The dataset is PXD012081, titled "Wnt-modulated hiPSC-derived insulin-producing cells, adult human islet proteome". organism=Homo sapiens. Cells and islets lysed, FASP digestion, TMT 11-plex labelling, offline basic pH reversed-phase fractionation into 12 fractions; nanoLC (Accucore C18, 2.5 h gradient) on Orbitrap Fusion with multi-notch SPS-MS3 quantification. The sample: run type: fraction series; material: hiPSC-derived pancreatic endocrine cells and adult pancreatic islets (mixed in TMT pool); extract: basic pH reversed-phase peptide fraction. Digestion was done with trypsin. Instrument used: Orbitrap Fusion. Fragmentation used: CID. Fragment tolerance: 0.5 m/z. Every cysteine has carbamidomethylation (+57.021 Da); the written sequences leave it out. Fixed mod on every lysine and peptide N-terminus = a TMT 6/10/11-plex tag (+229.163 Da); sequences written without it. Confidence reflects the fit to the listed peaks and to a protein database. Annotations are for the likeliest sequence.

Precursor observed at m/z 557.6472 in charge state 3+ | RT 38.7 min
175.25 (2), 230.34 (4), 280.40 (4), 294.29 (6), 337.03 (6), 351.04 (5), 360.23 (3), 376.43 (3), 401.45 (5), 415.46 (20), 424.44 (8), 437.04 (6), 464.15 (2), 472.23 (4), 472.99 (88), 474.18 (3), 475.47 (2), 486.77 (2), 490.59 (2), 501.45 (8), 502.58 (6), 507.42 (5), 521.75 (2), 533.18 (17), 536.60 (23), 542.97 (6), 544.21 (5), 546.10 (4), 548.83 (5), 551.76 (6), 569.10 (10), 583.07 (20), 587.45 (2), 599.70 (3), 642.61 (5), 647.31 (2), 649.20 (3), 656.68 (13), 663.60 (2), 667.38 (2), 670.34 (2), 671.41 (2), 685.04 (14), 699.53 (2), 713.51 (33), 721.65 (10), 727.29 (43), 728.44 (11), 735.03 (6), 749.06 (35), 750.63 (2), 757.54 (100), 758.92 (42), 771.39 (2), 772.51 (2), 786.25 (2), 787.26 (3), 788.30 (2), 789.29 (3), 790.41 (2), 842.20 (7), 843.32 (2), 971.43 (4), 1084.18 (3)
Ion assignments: y1 175.25, b1++ 294.29, y4 360.23, b3++ 415.46, b4++ 472.99, b5++ 501.45, y5 507.42, y10++ 542.97, b6++ 583.07, b1 587.45, b7++ 656.68, y6 670.34, b8++ 685.04, b9++ 713.51, y7 727.29, y7 iso1 728.44, b10++ 749.06, y9 971.43
Proposed sequence: KLEDGYFGGAR (confidence 99%)
Elemental formula: C70[13C]8H121N17[15N]2O21; Intensity explained: 48%; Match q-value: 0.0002; Taxon: Homo sapiens; Residues whose order the peaks leave open: none